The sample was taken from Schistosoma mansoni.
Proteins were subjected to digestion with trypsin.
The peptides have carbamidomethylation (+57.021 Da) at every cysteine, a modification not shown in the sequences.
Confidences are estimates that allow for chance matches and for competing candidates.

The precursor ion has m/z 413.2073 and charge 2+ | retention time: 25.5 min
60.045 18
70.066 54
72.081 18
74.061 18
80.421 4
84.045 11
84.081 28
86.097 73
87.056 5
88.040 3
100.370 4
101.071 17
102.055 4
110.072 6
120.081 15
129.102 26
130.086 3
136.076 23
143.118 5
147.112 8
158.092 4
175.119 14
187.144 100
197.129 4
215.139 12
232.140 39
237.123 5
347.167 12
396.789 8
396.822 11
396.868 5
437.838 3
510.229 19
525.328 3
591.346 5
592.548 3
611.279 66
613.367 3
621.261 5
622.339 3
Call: TLTYDGR (0.99)
PTMs: none | Elemental formula: C35H56N10O13 | Intensity explained: 58% | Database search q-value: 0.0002 | From protein: Titin (A0A5K4F423) | Position in protein: 8459-8465 | Organism: Schistosoma mansoni | Measured neutral mass: 824.400 Da | Order not fixed by the main ion series: T1-L2
Peak identities: 74.061 -> a1; 86.097 -> L/I immonium; 88.040 -> D immonium; 136.076 -> Y immonium; 158.092 -> y1-17; 175.119 -> y1; 187.144 -> a2; 197.129 -> b2-18; 215.139 -> b2; 232.140 -> y2; 347.167 -> y3; 510.229 -> y4; 611.279 -> y5